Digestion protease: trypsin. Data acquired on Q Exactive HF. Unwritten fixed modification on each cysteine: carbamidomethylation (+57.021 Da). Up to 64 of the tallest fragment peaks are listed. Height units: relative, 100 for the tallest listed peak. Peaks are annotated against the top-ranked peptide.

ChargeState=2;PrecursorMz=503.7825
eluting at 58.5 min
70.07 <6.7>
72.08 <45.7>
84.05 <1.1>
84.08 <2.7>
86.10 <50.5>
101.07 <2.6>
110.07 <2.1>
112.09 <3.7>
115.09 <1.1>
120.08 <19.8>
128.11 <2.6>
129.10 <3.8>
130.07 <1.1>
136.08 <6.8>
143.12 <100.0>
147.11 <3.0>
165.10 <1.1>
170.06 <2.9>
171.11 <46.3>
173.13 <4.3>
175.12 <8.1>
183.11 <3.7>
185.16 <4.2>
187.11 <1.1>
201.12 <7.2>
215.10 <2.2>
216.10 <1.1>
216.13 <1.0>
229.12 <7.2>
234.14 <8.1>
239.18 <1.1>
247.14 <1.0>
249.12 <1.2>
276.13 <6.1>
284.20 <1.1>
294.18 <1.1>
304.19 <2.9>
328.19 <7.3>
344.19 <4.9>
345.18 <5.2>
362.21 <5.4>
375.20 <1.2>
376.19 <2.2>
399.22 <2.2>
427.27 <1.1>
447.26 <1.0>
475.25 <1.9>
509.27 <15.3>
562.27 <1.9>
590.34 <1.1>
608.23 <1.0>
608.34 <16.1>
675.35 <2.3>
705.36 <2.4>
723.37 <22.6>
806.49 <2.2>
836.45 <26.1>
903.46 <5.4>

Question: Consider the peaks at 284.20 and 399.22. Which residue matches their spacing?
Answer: Here the gap is 115.02, a match for aspartate (D) with its residue mass of 115.03.

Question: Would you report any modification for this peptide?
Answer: No, nothing to report.

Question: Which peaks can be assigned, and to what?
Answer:
- a2, 143.12
- immonium L/I, 86.10
- b2, 171.11
- immonium V, 72.08
- y7, 836.45
- y6, 723.37
- immonium F, 120.08
- y5, 608.34
- y4, 509.27
- y2, 234.14
- int(VLD), 328.19
- int(LD-CO), 201.12
- int(LD), 229.12
- int(FQ), 276.13
- y3-NH3, 345.18
- y3-H2O, 344.19
- y1-H2O, 129.10
- y1, 147.11
- immonium K-NH3, 84.08
- immonium Q, 101.07
- y6-H2O, 705.36
- b4, 399.22
- int(DV), 215.10
- int(LDVF), 475.25
- int(VFQ), 375.20
- int(DV-CO), 187.11
- int(QS), 216.10
- b3, 284.20
- immonium Q-NH3, 84.05
- int(VF), 247.14
- y2-H2O, 216.13

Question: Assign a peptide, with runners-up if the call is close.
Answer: AVLDVFQSK
Conf.: 99%

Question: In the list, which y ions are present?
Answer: y1, y2, y4, y5, y6 and y7.

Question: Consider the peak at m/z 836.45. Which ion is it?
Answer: The peak at m/z 836.45 is y7: the last 7 residues (LDVFQSK), charge 1+.

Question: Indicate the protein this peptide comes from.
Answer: YajQ family cyclic di-GMP-binding protein (NMQ05_14680, A0ACD4B4C5, Microbacterium maritypicum), residues 60 to 68.

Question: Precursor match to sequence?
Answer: Computed m/z 503.7820, giving +0.9 ppm error.